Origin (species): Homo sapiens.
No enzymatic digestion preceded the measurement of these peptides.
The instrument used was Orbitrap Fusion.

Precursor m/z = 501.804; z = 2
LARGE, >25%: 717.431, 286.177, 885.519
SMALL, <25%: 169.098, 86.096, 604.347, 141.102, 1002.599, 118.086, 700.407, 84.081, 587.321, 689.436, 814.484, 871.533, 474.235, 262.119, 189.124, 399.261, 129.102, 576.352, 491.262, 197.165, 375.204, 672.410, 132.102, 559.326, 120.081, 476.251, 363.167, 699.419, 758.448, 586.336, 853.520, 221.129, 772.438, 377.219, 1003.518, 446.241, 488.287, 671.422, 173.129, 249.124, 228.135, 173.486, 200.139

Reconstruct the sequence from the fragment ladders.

Precursor m/z = 501.804, charge = 2+, neutral mass = 1001.593 Da.

The y ladder begins at 19.018 (water plus a proton) and is read from the C-terminus:
y1 118.086: +99.068 = V
y2 189.124: +71.038 = A
y3 286.177: +97.053 = P
y4 399.261: +113.084 = L/I
Remainder from the last y ion to MH+: 603.34 = unidentified residues

b fragments, read from the N-terminus, starting with one proton (1.007):
b? 377.219: +376.212 = unidentified residues
b? 491.262: +114.043 = N
b? 604.347: +113.085 = L/I
b? 717.431: +113.084 = L/I
b? 814.484: +97.053 = P
b? 885.519: +71.035 = A
Remainder from the last b ion to MH+ minus water: 99.07 = V

Partial sequence: {376.212}NLLPAV. L is written for L/I.

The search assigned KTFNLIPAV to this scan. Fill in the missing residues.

KTF weighs 376.211, for the gap of 376.212.
Calculated mass 1001.591 Da; observed 1001.593 Da.

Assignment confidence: 99%
Peak labels:
  84.081 Imm-K-NH3
  86.096 Imm-L/I
  118.086 y1
  120.081 Imm-F
  141.102 internal PA-CO
  169.098 internal PA
  189.124 y2
  200.139 internal NL-CO
  221.129 internal TF-CO
  228.135 internal NL
  249.124 internal TF
  262.119 internal FN
  286.177 y3
  363.167 internal TFN
  375.204 internal FNL
  377.219 b3
  399.261 y4
  474.235 b4-NH3
  476.251 internal TFNL
  488.287 internal FNLI
  491.262 b4
  576.352 a5
  586.336 b5-H2O
  587.321 b5-NH3
  604.347 b5
  689.436 a6
  699.419 b6-H2O
  700.407 b6-NH3
  717.431 b6
  814.484 b7
  885.519 b8
  1002.599 prec